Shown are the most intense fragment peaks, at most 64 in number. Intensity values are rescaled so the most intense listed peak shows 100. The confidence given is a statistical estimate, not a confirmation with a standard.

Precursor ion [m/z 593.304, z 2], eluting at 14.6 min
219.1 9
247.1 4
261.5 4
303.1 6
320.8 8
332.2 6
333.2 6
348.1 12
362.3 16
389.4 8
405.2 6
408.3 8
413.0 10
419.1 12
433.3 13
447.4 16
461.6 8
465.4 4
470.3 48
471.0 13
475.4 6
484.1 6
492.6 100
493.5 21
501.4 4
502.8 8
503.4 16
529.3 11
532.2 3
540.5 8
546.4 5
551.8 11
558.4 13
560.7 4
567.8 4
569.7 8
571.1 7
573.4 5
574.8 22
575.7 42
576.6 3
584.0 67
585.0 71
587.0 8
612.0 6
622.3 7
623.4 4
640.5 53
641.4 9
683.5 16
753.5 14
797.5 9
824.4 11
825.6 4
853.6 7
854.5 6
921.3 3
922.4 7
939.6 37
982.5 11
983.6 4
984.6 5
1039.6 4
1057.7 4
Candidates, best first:
- FVDAIHNGQGK - 99%
Molecular formula: C52H80N16O16 | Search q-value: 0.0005 | Observed mass: 1184.593 Da | Residues whose order the peaks leave open: F1-V2
Ions assigned:
prec-H2O²⁺ 584.0
y(6) 640.5
y(9)²⁺ 470.3
y(9) 939.6
y(5) 503.4
b(3) 362.3
b(6) 683.5
y(7) 753.5
b(4) 433.3
b(9) 982.5
y(8) 824.4
y(8)²⁺ 413.0
y(6) isotope 641.4
b(7) 797.5
y(9)-H2O²⁺ 461.6
y(6)²⁺ 320.8
y(4) 389.4
y(3) 332.2
b(8) 854.5
b(5) 546.4
b(9) isotope 983.6
b(10) 1039.6
y(8) isotope 825.6
b(2) 247.1

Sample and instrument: Conditions of this sample: organism: Glycine max. The digestion used trypsin. Source instrument: LTQ Orbitrap. Fragments were measured at unit resolution, so match them within 0.5 m/z.